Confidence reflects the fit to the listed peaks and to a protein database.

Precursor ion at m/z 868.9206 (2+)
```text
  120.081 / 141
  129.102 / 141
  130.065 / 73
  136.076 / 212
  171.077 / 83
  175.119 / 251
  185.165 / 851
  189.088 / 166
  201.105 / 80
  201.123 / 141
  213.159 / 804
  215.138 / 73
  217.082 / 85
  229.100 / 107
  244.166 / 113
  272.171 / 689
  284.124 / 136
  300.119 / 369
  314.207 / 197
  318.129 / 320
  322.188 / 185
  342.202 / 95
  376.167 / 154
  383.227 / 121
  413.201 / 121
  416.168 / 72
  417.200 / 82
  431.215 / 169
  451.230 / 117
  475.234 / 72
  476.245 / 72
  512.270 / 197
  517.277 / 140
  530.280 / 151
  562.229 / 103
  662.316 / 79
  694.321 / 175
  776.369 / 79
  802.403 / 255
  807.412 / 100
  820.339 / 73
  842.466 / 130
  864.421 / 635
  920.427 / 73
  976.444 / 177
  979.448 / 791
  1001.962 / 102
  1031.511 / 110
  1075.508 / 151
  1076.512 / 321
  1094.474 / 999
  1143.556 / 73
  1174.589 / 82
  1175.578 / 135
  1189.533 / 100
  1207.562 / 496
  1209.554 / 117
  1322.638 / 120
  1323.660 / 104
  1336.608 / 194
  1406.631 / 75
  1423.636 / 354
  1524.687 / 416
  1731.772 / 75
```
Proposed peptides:
  IVTSEIDN[Deamidated]GLNEEFR (confidence 99%)
Formula: C74H117N19O29
Error: +0.1 ppm
Backbone bonds with an ion: 11 of 14
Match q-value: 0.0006
Source protein: Uridine kinase-like protein 4 (UKL4, O65583)
Residues: 437-451
Order taken from the database: I1-V2, G9-L10, N11-E12
Ions assigned:
```text
  120.081 / 141 = Imm-F
  129.102 / 141 = unknown
  130.065 / 73 = unknown
  136.076 / 212 = unknown
  171.077 / 83 = internal-TS-18
  175.119 / 251 = y1
  185.165 / 851 = a2
  189.088 / 166 = internal-TS
  201.105 / 80 = unknown
  201.123 / 141 = internal-VT
  213.159 / 804 = b2
  215.138 / 73 = unknown
  217.082 / 85 = internal-SE
  229.100 / 107 = unknown
  244.166 / 113 = unknown
  272.171 / 689 = unknown
  284.124 / 136 = unknown
  300.119 / 369 = internal-TSE-18
  314.207 / 197 = b3
  318.129 / 320 = internal-TSE
  322.188 / 185 = y2
  342.202 / 95 = unknown
  376.167 / 154 = unknown
  383.227 / 121 = b4-18
  413.201 / 121 = unknown
  416.168 / 72 = unknown
  417.200 / 82 = internal-VTSE
  431.215 / 169 = internal-TSEI
  451.230 / 117 = y3
  475.234 / 72 = unknown
  476.245 / 72 = unknown
  512.270 / 197 = b5-18
  517.277 / 140 = unknown
  530.280 / 151 = b5
  562.229 / 103 = unknown
  662.316 / 79 = unknown
  694.321 / 175 = y5
  776.369 / 79 = unknown
  802.403 / 255 = unknown
  807.412 / 100 = unknown
  820.339 / 73 = unknown
  842.466 / 130 = unknown
  864.421 / 635 = y7
  920.427 / 73 = unknown
  976.444 / 177 = unknown
  979.448 / 791 = y8
  1001.962 / 102 = unknown
  1031.511 / 110 = unknown
  1075.508 / 151 = unknown
  1076.512 / 321 = unknown
  1094.474 / 999 = y9
  1143.556 / 73 = unknown
  1174.589 / 82 = unknown
  1175.578 / 135 = unknown
  1189.533 / 100 = unknown
  1207.562 / 496 = y10
  1209.554 / 117 = unknown
  1322.638 / 120 = unknown
  1323.660 / 104 = unknown
  1336.608 / 194 = y11
  1406.631 / 75 = unknown
  1423.636 / 354 = y12
  1524.687 / 416 = y13
  1731.772 / 75 = unknown
```

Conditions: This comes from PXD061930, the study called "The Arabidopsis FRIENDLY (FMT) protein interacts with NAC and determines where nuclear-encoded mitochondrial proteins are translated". Sample organism: Arabidopsis thaliana. Recorded for this sample: material: seedlings; time: 8 days growth, 6 h biotin labelling; medium: liquid medium; extract: streptavidin-purified biotinylated proteins, on-bead trypsin digest. Proteins were subjected to digestion with trypsin. Data were collected on Q Exactive Plus.